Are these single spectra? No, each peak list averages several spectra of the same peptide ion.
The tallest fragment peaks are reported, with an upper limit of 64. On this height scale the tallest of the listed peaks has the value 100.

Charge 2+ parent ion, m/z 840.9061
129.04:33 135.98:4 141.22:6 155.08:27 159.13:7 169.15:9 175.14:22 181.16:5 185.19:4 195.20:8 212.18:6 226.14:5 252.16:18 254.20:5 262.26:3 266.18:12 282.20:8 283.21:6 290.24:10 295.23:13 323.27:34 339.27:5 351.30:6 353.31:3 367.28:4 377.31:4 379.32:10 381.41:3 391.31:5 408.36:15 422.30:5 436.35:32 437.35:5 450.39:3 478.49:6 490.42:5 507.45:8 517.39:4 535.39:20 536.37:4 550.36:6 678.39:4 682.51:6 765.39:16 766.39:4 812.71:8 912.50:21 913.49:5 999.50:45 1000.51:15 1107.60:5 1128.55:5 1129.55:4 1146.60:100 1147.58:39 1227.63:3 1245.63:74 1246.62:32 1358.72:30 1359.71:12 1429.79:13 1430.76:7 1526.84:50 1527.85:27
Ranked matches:
- GPPALVFSFSQMEDR, very strong, 99%
Theoretical neutral mass: 1679.7977 Da | Explained intensity: 79% | Backbone bonds with an ion: 13 of 14
Marked peaks:
  155.08 b2+
  175.14 y1+
  252.16 b3+
  290.24 y2+
  295.23 a4+
  323.27 b4+
  408.36 a5+
  436.35 b5+
  437.35 b5+ isotope
  507.45 a6+
  517.39 b6-H2O+
  535.39 b6+
  536.37 b6+ isotope
  550.36 y4+
  678.39 y5+
  682.51 b7+
  765.39 y6+
  766.39 y6+ isotope
  812.71 y14++
  912.50 y7+
  913.49 y7+ isotope
  999.50 y8+
  1000.51 y8+ isotope
  1128.55 y9-H2O+
  1146.60 y9+
  1147.58 y9+ isotope
  1227.63 y10-H2O+
  1245.63 y10+
  1246.62 y10+ isotope
  1358.72 y11+
  1359.71 y11+ isotope
  1429.79 y12+
  1430.76 y12+ isotope
  1526.84 y13+
  1527.85 y13+ isotope

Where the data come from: Material from Zea mays was analysed. MS2 fragmentation method: HCD. The fragment scans are low resolution (about ±0.5 m/z).